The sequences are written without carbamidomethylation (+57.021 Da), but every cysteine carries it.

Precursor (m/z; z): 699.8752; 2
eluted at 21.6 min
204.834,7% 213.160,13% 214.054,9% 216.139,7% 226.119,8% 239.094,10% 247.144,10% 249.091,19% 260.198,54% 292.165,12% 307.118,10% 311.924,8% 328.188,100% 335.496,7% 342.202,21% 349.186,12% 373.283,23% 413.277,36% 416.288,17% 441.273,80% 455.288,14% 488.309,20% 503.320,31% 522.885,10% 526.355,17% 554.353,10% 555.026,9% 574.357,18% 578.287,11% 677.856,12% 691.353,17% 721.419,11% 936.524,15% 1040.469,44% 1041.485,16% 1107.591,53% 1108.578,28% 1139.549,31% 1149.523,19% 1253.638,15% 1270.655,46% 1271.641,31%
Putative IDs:
#1 KYGNTNFASGVLK | very high, 99%
Monoisotopic mass: 1397.7303 Da; Precursor mass error: +4.0 ppm; Intensity explained: 40%; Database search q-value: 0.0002; Protein: Beta-1,3-glucan-binding protein-like (LOC113520075, A0ABM3N5X0); Protein positions: 294-306; Species: Galleria mellonella; Order taken from the database: T5-N6, L12-K13
Interpreted peaks: 260.20 is y2, 292.17 is b2, 349.19 is b3, 416.29 is y4, 503.32 is y5, 574.36 is y6, 691.35 is precursor-NH3++, 721.42 is y7, 936.52 is y9, 1040.47 is b10, 1107.59 is y11, 1139.55 is b11, 1253.64 is y12-NH3, 1270.66 is y12

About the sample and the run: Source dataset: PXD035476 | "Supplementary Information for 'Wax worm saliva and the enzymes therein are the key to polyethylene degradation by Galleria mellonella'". Sample source (organism): Galleria mellonella. The study asks whether wax worm (Galleria mellonella larva) saliva and its enzymes oxidize and depolymerize polyethylene. Saliva proteins were profiled by shotgun proteomics, and fractions from size exclusion and ion exchange chromatography were analysed to narrow down candidate oxidases. Conditions of this sample: material: saliva; time: larva; medium: beeswax. Protein digestion was performed with trypsin. Recorded on Q Exactive HF.